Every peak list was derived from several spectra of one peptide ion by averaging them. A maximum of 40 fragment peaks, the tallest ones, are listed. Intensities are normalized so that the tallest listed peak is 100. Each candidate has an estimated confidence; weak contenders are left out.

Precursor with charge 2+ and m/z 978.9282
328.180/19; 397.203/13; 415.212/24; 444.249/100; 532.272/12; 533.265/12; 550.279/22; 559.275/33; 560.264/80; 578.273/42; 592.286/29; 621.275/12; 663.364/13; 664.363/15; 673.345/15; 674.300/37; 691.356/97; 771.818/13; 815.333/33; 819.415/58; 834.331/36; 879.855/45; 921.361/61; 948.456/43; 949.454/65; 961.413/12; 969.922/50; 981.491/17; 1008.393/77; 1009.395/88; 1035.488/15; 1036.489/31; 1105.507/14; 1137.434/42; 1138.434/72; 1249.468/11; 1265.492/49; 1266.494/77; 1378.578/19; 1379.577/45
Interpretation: VVESYLQ(deam)ESSC(cam)DDPATR
Probability correct: 99%
Other possibilities: none in contention
Molecular formula: C80H125N21O34S | Bond coverage: 12 of 16 | Order not shown by the fragments: P14-R17
Fragment matches:
- b3+, 328.18
- b4-H2O+, 397.20
- b4+, 415.21
- y4+, 444.25
- a5+, 550.28
- y5+, 559.28
- b5-H2O+, 560.26
- b5+, 578.27
- a6+, 663.36
- b6-H2O+, 673.35
- y6+, 674.30
- b6+, 691.36
- y13++, 771.82
- y14++, 815.33
- y7+, 834.33
- y15++, 879.86
- y8+, 921.36
- b8+, 949.45
- p-H2O++, 969.92
- y9+, 1008.39
- y9+ M+1, 1009.40
- b9+, 1036.49
- b10-H2O+, 1105.51
- y10+, 1137.43
- y11-NH3+, 1249.47
- b11-H2O+, 1265.49
- y11+, 1266.49
- y12+, 1379.58

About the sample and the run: In terms of species, the sample is from Zea mays. Tandem mass spectra were obtained by CID.